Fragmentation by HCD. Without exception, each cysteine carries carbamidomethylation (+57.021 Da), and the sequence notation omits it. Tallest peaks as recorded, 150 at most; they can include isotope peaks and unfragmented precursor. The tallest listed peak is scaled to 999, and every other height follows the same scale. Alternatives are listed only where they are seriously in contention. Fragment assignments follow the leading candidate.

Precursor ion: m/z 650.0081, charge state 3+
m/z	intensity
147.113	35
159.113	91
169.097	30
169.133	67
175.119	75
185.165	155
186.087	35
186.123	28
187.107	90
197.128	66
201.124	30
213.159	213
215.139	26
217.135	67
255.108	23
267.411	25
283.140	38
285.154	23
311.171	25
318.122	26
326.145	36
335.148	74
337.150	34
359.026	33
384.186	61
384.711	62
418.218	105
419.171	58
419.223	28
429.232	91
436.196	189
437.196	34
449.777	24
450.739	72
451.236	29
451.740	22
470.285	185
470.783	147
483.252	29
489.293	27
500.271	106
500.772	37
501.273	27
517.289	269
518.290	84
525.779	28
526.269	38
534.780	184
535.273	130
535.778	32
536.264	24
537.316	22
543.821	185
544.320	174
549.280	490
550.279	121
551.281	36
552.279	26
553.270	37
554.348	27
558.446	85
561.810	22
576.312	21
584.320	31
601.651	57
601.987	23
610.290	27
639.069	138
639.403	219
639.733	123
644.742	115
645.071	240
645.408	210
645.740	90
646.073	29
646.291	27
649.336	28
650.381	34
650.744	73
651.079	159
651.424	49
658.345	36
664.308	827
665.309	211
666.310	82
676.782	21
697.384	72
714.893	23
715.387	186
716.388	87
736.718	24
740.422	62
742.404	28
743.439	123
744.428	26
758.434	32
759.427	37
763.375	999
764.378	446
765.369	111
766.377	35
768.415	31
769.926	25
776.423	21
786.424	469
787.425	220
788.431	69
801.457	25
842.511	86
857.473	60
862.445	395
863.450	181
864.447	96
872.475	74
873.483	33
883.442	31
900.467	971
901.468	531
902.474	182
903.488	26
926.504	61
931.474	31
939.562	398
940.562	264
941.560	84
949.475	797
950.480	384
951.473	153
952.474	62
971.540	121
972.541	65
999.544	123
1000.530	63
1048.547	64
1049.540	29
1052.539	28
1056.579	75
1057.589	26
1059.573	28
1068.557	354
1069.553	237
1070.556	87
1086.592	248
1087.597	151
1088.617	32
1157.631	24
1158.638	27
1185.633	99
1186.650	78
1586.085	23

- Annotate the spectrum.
  175.119: y1 | 335.148: y2 | 436.196: y3 | 549.280: y4 | 664.308: y5 | 763.375: y6 | 862.445: y7 | 949.475: y8 | 1048.547: y9 | 418.218: b3 | 517.289: b4 | 715.387: b6 | 786.424: b7 | 900.467: b8 | 450.739: b8^2 | 999.544: b9 | 500.271: b9^2 | 1185.633: b11 | 318.122: y2-NH3 | 419.171: y3-NH3 | 646.291: y5-H2O | 697.384: b6-H2O | 768.415: b7-H2O | 384.711: b7-H2O^2 | 883.442: b8-NH3 | 1068.557: b10-H2O | 534.780: b10-H2O^2 | 535.273: b10-NH3^2 | 584.320: b11-H2O^2 | 489.293: a4 | 758.434: a7 | 872.475: a8 | 971.540: a9 | 159.113: int VS-CO | 169.097: int VS-H2O | 169.133: int VP-CO | 186.087: int AN | 187.107: int VS | 197.128: int VP | 215.139: int LT | 285.154: int ANV | 384.186: int PTAN | 429.232: int VDLT | 483.252: int PTANV | 419.223: b3 iso1 | 437.196: y3 iso1 | 451.236: b8^2 iso1 | 451.740: b8^2 iso2 | 500.772: b9^2 iso1 | 501.273: b9^2 iso2 | 518.290: b4 iso1 | 535.778: b10-NH3^2 iso1 | 550.279: y4 iso1 | 551.281: y4 iso2 | 552.279: y4 iso3 | 665.309: y5 iso1 | 666.310: y5 iso2 | 716.388: b6 iso1 | 764.378: y6 iso1 | 787.425: b7 iso1 | 788.431: b7 iso2 | 863.450: y7 iso1 | 864.447: y7 iso2 | 873.483: a8 iso1 | 901.468: b8 iso1 | 902.474: b8 iso2 | 950.480: y8 iso1 | 972.541: a9 iso1 | 1069.553: b10-H2O iso1 | 1070.556: b10-H2O iso2

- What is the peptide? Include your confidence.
  [+43.0058]-AFRVPTANVSVVDLTCR
Estimated confidence: 99%

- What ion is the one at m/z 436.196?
  Peak at m/z 436.196, assigned y3: the last 3 residues (TCR), charge 1+.

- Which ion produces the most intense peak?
  The m/z 763.375 peak is y6, meaning the last 6 residues (VDLTCR), charge 1+.

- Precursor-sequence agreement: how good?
  With a calculated m/z of 650.0072, the error comes to +1.5 ppm.

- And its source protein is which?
  Glyceraldehyde-3-phosphate dehydrogenase (GAPDH, P04406), residues 232 to 248.